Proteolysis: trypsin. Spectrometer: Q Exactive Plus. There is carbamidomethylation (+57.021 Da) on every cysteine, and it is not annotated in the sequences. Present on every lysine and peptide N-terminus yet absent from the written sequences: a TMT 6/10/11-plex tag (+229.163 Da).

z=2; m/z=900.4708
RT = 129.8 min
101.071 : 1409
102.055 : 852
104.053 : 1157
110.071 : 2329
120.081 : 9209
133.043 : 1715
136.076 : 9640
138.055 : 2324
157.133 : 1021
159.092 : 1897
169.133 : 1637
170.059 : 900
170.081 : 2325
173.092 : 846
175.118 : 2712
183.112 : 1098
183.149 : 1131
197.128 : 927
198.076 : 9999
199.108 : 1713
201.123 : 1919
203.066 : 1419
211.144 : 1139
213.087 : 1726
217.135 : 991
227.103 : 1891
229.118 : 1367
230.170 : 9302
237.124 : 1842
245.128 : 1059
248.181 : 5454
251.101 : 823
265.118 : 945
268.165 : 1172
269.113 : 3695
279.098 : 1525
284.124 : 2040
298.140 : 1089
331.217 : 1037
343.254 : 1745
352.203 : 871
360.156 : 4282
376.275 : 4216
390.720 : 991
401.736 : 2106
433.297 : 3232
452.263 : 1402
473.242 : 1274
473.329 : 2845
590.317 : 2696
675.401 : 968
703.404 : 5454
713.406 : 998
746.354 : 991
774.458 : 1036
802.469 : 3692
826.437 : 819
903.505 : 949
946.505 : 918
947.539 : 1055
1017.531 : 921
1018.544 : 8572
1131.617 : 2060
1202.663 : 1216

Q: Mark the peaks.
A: b1 at 343.254, b3 at 590.317, b4 at 703.404, b5 at 802.469, b7 at 1018.544, b8 at 1131.617, b9 at 1202.663, y2-H2O at 201.123, a4 at 675.401, imm C(cam) at 133.043, imm Y at 136.076, intact tag at 230.170

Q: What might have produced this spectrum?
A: LSCLVTDLATYDSL
Posterior probability: 0.99
Lower-ranked matches: none found

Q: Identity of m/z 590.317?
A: What appears at m/z 590.317 is b3, namely the first 3 residues (LSC), charge 1+.

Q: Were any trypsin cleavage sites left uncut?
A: There are none.